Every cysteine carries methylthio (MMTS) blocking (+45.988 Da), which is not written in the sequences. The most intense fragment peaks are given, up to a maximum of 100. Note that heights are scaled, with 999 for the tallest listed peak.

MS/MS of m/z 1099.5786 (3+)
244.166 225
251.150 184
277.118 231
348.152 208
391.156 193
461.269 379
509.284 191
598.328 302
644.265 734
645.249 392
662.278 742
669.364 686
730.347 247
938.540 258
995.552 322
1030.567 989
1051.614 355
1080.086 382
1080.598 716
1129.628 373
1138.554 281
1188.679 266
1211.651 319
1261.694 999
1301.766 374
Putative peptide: EAFENAITYVVATGGSTNAVLHLVAVAHSAGVK (good)
Elemental formula: C147H234N40O46
Share of listed intensity explained: 80%
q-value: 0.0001
Organism: Saccharomyces cerevisiae
Measured neutral mass: 3295.714 Da
Stretches of unproven order: E1-F3, E4-A6, T8-Y9, A12-V20, V24-V26, S29-K33
Annotation: int LH 251.15, int FE 277.12, b3 348.15, int FEN 391.16, y5 461.27, y6 598.33, b6-18 644.27, b6-17 645.25, b6 662.28, y7 669.36, y10 938.54, y22^2 1030.57, y11 1051.61, y23^2 1080.09, y24^2 1129.63, b10 1138.55, y12 1188.68, y26^2 1261.69, y13 1301.77

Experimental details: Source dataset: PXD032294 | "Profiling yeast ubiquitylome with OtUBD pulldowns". Species of origin: Saccharomyces cerevisiae. Conditions of this sample: material: whole cell lysate, affinity pulldown eluate; medium: YPD; time: mid-exponential phase. Enzyme: trypsin. Instrument for these spectra: Q Exactive.